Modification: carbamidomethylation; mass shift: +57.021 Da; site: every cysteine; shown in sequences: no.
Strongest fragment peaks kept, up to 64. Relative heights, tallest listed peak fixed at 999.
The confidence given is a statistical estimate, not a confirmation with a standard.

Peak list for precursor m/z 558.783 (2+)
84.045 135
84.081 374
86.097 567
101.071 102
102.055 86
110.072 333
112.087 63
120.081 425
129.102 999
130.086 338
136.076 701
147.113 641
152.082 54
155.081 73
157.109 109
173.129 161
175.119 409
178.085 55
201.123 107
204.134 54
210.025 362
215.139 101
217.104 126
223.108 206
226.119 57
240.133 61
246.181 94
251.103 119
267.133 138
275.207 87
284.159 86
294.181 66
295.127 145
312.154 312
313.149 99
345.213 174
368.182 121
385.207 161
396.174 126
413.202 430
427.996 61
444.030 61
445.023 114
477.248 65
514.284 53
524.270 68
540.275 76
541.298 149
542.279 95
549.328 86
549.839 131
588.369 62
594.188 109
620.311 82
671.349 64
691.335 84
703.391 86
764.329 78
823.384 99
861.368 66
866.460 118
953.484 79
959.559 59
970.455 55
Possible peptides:
#1 YSYDALEKK: 99%
Calculated mass: 1115.5499 Da | Matched intensity: 43% | Measured neutral mass: 1115.551 Da
Fragment assignments:
84.045 imm. E-H2O
84.081 imm. K-NH3
86.097 imm. L/I
102.055 imm. E
129.102 y1-H2O
130.086 y1-NH3
136.076 imm. Y
147.113 y1
223.108 a2
251.103 b2
275.207 y2
477.248 y8++
588.369 y5
703.391 y6
866.460 y7
953.484 y8
970.455 b8

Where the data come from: Organism of origin: Mus musculus. Recorded for this sample: strain: C57BL/6; material: jejunum enterocytes. Peptides were produced with trypsin as the protease. The peptide ions were fragmented by HCD.